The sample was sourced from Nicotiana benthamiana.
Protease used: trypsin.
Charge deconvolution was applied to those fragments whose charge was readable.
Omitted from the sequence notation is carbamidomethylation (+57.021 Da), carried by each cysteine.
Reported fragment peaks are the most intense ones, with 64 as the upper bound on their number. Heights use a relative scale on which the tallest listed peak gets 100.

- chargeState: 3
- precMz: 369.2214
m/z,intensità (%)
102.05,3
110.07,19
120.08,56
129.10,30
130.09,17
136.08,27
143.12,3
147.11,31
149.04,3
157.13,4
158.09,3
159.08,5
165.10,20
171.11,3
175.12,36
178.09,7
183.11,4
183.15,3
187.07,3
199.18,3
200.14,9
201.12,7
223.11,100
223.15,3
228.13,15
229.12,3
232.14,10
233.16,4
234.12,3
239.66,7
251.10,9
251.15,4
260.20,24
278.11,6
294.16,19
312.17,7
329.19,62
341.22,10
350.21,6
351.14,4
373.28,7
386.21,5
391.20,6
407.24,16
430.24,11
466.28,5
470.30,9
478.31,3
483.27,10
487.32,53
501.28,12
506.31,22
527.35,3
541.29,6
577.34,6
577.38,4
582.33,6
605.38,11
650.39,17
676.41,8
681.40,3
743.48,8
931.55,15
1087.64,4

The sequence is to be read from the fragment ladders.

The precursor m/z of 369.2214 at charge 3+ translates to a neutral mass of 1104.642 Da.

y series, C-terminal residue first, counted from water plus a proton (19.018):
y1 175.12: +156.10 = R
y2 232.14: +57.02 = G
y3 329.19: +97.05 = P
y4 430.24: +101.05 = T
y5 501.28: +71.04 = A
MH+ - last y ion: 604.37 = a gap, left open

With a proton (1.007) as the starting point, the b ladder from the N-terminus reads:
b? 294.16: +293.15 = a gap consistent with H + R
b? 407.24: +113.08 = L/I
b? 506.31: +99.07 = V
b? 605.38: +99.07 = V
b? 676.41: +71.03 = A

Together the steps give {293.15}LVVATPGR, with each open stretch written as its mass. L stands for leucine or isoleucine, which have the same mass.

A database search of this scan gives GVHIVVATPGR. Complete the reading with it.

GVH accounts for the 293.15 gap (calc. 293.149).
Total: 1104.640 Da calculated, 1104.642 Da from the precursor.

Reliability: secure
Ion assignments: y3 329.19, y1 175.12, a2 129.10, b5 506.31, y3++ 165.10, b3 294.16, imm H 110.07, b4 407.24, y5 501.28, y4 430.24, b6 605.38, y5-H2O 483.27, y2 232.14, b7 676.41, y3-NH3 312.17, y7++ 350.21, y6-H2O 582.33, a6 577.38, y7-H2O 681.40, y1-NH3 158.09, a5 478.31